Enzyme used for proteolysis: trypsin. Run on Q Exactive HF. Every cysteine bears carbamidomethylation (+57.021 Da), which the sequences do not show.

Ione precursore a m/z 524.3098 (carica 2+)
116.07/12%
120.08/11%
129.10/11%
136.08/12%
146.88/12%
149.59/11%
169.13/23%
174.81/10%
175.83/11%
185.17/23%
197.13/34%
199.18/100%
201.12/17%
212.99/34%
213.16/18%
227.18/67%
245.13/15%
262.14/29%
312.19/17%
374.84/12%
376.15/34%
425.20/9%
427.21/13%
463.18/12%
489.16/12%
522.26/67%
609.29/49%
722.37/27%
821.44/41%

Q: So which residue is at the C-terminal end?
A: That is lysine (K).

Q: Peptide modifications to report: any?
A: No, nothing to report.

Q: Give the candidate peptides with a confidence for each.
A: LLVISPYDK (very strong)

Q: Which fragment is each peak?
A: y2 262.14; y3 425.20; y4 522.26; y5 609.29; y6 722.37; y7 821.44; b2 227.18; y1-18 129.10; a2 199.18; int(LV-28) 185.17; int(IS) 201.12; int(LV) 213.16; int(PYD) 376.15; int(SPYD) 463.18; immonium Y 136.08

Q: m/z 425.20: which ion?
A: The peak at m/z 425.20 belongs to y3, i.e. the last 3 residues (YDK), charge 1+.

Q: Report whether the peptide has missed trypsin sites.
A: It has none.

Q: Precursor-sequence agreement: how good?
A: The m/z calculates to 524.3079, so the error is +3.7 ppm.

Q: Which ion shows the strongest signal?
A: The peak at m/z 199.18 belongs to a2, i.e. the first 2 residues (LL), charge 1+, minus CO.